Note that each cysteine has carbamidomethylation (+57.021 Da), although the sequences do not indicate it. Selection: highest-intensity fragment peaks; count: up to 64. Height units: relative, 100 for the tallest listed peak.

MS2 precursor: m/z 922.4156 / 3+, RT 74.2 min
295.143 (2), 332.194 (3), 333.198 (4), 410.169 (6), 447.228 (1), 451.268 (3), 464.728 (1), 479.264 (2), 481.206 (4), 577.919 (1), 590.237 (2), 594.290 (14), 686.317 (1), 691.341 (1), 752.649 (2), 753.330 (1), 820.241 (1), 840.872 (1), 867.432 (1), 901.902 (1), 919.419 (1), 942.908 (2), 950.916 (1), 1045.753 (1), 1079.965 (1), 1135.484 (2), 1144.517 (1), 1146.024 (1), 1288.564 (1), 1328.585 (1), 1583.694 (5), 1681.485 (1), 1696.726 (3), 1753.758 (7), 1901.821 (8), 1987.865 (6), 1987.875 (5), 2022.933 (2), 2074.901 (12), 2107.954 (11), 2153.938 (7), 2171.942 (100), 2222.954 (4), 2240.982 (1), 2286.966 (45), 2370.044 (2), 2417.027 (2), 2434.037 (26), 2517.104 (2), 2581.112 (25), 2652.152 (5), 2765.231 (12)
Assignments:
- y14, 1696.726
- y15 +G, 1753.758
- y16(2+) +F, 950.916
- y17 +S, 1987.865
- y18 +S, 2074.901
- y19 +P, 2171.942
- y20 +D, 2286.966
- y21 +F, 2434.037
- y22 +F, 2581.112
- y23 +A, 2652.152
- b3 +IAF, 332.194
- b4 +F, 479.264
- b5 +D, 594.290
- b6 +P, 691.341
- y19-CH4SO, 2107.954
- y19-H2O, 2153.938
- y20-NH3(2+), 1135.484
- y21-CH4SO, 2370.044
- y21-NH3, 2417.027
- y22-CH4SO, 2517.104
- a4, 451.268
- p, 2765.231
- int. FF, 295.143
- int. FFD, 410.169
- int. AFFD, 481.206
Possible sequences:
1. IAFFDPSSFGNGEQECGVRPM[Oxidation]FEK	probable
PTMs: oxidation on M21
Cleavages seen: 10 of 23
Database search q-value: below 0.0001

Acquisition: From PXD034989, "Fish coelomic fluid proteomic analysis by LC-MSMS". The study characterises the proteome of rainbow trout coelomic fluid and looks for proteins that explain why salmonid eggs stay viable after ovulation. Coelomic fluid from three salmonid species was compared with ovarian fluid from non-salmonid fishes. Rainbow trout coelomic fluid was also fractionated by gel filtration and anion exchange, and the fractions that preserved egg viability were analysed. The peptides result from digestion with trypsin. Recorded on timsTOF Pro.